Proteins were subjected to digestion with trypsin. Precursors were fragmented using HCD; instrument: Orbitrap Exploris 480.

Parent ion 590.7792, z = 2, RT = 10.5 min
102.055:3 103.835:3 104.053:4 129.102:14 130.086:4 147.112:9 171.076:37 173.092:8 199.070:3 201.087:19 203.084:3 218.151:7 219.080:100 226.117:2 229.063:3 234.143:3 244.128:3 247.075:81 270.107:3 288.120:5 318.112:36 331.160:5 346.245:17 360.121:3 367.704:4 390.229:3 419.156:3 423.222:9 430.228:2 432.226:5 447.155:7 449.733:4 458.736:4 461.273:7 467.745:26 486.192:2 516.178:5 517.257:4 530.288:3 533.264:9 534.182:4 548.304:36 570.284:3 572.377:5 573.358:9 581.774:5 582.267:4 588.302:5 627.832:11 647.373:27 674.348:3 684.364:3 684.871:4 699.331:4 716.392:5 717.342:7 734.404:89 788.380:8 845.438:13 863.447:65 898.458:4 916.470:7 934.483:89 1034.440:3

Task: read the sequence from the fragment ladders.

Given a precursor m/z of 590.7792 and a charge of 2+, the neutral mass equals 1179.544 Da.

The y ions, taken from the C-terminus, build up from water plus a proton (19.018):
y1 147.112: +128.094 = K
y2 218.151: +71.039 = A
y3 346.245: +128.094 = K
y4 461.273: +115.028 = D
y5 548.304: +87.031 = S
y6 647.373: +99.069 = V
y7 734.404: +87.031 = S
y8 863.447: +129.043 = E
y9 934.483: +71.036 = A
From the last y ion to the whole peptide (MH+): 246.07 = a gap that fits D + M (order open)

Reading from the N-terminal end, the b series starts at a proton (1.007):
b2 247.075: +246.068 = a gap that fits D + M (order open)
b3 318.112: +71.037 = A
b4 447.155: +129.043 = E
b5 534.182: +87.027 = S
b(n) 1034.440: +500.258 = an open gap
Taking water and the last b ion from MH+ leaves 128.10 = K

These singly charged ions give only part of the sequence: <gap 246.068>AESVSDKAK.

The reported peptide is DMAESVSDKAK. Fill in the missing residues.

DM accounts for the 246.068 gap (calc. 246.067).
Calculated mass 1179.544 Da; observed 1179.544 Da.

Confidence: 99%
Interpreted peaks: 147.11 = y1 +K, 218.15 = y2 +A, 346.25 = y3 +K, 461.27 = y4 +D, 548.30 = y5 +S, 647.37 = y6 +V, 734.40 = y7 +S, 367.70 = y7(2+), 863.45 = y8 +E, 432.23 = y8(2+), 934.48 = y9 +A, 467.75 = y9(2+), 533.26 = y10(2+) +M, 247.08 = b2 +DM, 318.11 = b3 +A, 447.16 = b4 +E, 534.18 = b5 +S, 1034.44 = b10, 129.10 = y1-H2O, 130.09 = y1-NH3, 530.29 = y5-H2O, 716.39 = y7-H2O, 845.44 = y8-H2O, 423.22 = y8-H2O(2+), 916.47 = y9-H2O, 458.74 = y9-H2O(2+), 229.06 = b2-H2O, 516.18 = b5-H2O, 219.08 = a2, 419.16 = a4, 581.77 = precursor-H2O(2+), 582.27 = precursor-NH3(2+), 173.09 = AE-CO internal, 201.09 = AE internal, 203.08 = MA internal, 244.13 = DK internal, 270.11 = AES-H2O internal, 288.12 = AES internal, 331.16 = SDK internal, 430.23 = VSDK internal, 102.06 = Imm-E, 104.05 = Imm-M